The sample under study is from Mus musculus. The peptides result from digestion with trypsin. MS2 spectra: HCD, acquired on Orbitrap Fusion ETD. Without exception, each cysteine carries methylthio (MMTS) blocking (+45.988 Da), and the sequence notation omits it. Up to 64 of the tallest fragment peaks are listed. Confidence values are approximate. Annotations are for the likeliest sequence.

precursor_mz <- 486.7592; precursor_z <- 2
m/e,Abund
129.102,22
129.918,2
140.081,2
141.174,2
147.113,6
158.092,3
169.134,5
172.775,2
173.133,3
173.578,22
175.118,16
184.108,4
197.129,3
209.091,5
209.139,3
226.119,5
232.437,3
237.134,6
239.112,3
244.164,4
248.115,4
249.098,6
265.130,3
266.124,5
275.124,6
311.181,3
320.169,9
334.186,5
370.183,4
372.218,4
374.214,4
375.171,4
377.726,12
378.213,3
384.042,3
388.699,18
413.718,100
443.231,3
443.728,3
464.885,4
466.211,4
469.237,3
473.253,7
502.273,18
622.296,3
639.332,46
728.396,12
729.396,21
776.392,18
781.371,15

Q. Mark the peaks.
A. 175.118 [y1 +R], 374.214 [y3 +AQ], 502.273 [y4 +Q], 639.332 [y5 +H], 320.169 [y5(2+)], 776.392 [y6 +H], 388.699 [y6(2+)], 197.129 [b2 +PV], 334.186 [b3 +H], 158.092 [y1-NH3], 781.371 [b7-NH3], 169.134 [a2]

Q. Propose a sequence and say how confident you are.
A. PVHHQAQR (prob. 98%)

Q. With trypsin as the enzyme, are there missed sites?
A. No missed sites.